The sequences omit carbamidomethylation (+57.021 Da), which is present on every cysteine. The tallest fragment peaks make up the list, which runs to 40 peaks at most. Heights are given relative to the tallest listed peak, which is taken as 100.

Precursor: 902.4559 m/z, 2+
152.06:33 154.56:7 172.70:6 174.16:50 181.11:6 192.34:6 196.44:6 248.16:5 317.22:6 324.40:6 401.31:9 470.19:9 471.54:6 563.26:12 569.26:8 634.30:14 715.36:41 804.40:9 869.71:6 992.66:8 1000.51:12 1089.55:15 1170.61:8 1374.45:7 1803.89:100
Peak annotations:
ion	m/z
y3 +AVK	317.22
y7	715.36
y9 +WV	1000.51
y11 +AV	1170.61
b6	563.26
b7 +A	634.30
b9 +AV	804.40
b11 +WV	1089.55
int(PDGEA)	470.19
First choice: (-17.03)-QAATAHAAVWVPDGEAVK
Confidence: 90%
Alternatives: none found
Modifications: cyclisation to pyroglutamate on the N-terminus
Calculated mass: 1802.8951 Da
Precursor error: +1.2 ppm
Bonds covered: 5 of 17
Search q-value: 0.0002
Protein: Uncharacterized protein ZK632.12 (ZK632.12, P34657)
Location: 140-157
Observed mass: 1802.897 Da

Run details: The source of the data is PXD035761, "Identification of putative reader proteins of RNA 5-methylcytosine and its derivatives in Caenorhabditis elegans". Sample species: Caenorhabditis elegans. The sample: material: whole worm lysate, RNA bait pulldown; time: gravid adult; medium: NGM plates with E. coli HB101. Protein digestion was performed with trypsin. Spectrometer: Q Exactive. Multiply charged fragments may be listed at their singly charged m/z, since the data were charge-deconvoluted.